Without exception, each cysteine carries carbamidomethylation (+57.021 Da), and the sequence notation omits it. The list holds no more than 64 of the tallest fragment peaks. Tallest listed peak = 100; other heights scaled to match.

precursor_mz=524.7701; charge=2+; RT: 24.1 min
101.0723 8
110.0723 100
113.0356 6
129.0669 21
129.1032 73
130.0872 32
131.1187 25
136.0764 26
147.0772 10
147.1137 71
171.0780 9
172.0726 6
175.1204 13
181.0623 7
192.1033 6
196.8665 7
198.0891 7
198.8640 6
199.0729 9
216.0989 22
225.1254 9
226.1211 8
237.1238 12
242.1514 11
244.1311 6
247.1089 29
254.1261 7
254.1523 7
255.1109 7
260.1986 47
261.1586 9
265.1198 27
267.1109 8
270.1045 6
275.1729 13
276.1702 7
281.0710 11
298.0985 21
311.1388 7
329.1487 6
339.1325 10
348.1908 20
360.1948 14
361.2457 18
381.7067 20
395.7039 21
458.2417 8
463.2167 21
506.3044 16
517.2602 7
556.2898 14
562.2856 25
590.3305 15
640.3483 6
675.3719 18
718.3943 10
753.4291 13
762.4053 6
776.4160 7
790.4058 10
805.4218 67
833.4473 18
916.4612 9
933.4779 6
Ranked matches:
#1 TNGTLVDSNK: 0.99
Calculated mass: 1047.5197 Da | Mass error: +5.7 ppm | Bond coverage: 8 of 9 | Species: Candida albicans
Ion assignments: 129.10 y1-18; 130.09 y1-17; 147.11 y1; 198.09 b2-18; 199.07 b2-17; 216.10 b2; 244.13 y2-17; 255.11 b3-18; 261.16 y2; 348.19 y3; 463.22 y4; 562.29 y5; 675.37 y6; 776.42 y7; 833.45 y8

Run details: Organism(s): Candida albicans. Sample details: material: isolated mitochondria; extract: FASP trypsin digest. Digestion protease: trypsin. Instrument: LTQ Orbitrap Elite, HCD.